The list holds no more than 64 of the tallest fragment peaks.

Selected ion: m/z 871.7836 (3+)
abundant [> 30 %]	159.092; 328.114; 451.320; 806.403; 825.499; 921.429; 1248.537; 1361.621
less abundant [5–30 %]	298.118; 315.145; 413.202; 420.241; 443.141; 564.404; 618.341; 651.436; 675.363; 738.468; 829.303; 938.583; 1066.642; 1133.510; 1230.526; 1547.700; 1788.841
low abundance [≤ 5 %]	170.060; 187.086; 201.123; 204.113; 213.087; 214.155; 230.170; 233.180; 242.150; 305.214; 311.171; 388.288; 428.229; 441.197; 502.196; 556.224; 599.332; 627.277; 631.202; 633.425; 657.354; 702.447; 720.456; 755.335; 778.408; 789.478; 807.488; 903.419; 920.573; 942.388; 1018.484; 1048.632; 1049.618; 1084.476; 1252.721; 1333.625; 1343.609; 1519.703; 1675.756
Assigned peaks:
- y1 +K[TMTpro], 451.320
- y2 +L, 564.404
- y3 +S, 651.436
- y4 +S, 738.468
- y5 +S, 825.499
- y6 +L, 938.583
- y7 +Q, 1066.642
- y8 +W, 1252.721
- b1 +[TMTpro]-D, 420.241
- b3 +PT, 618.341
- b4 +G, 675.363
- b5 +M, 806.403
- b6 +D, 921.429
- b7 +P, 1018.484
- b8 +D, 1133.510
- b9 +D, 1248.537
- b10 +I, 1361.621
- b11 +W, 1547.700
- b12 +Q, 1675.756
- b13 +L, 1788.841
- y3-H2O, 633.425
- y4-H2O, 720.456
- y5-H2O, 807.488
- y6-H2O, 920.573
- y7-H2O, 1048.632
- y7-NH3, 1049.618
- b4-H2O, 657.354
- b6-H2O, 903.419
- b9-H2O, 1230.526
- b10-H2O, 1343.609
- a5, 778.408
- a10, 1333.625
- a11, 1519.703
- int(LS), 201.123
- int(DP), 213.087
- int(QL-CO), 214.155
- int(QL), 242.150
- int(WQ), 315.145
- int(DPD), 328.114
- int(IWQ), 428.229
- int(PDDI), 441.197
- int(DPDD), 443.141
- int(PTGMD), 502.196
- int(PDDIW), 627.277
- int(PDDIWQ), 755.335
- immonium W, 159.092
- intact tag, 305.214
Likeliest peptide: [TMTpro]-DPTGMDPDDIWQLSSSLK[TMTpro] (0.99)
Chemical formula: C102[13C]14H183N23[15N]4O38S
Theoretical neutral mass: 2612.3289 Da
Error: +0.0 ppm
Matched intensity: 93%
Backbone bonds with an ion: 16 of 17
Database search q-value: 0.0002

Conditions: Source species: Rattus norvegicus. Recorded for this sample: material: hippocampus; time: aged (70 weeks old at start); tmt mix: ethanol gavage and water gavage rats; fraction: 24. Digestion protease: trypsin. MS used: Q Exactive HF.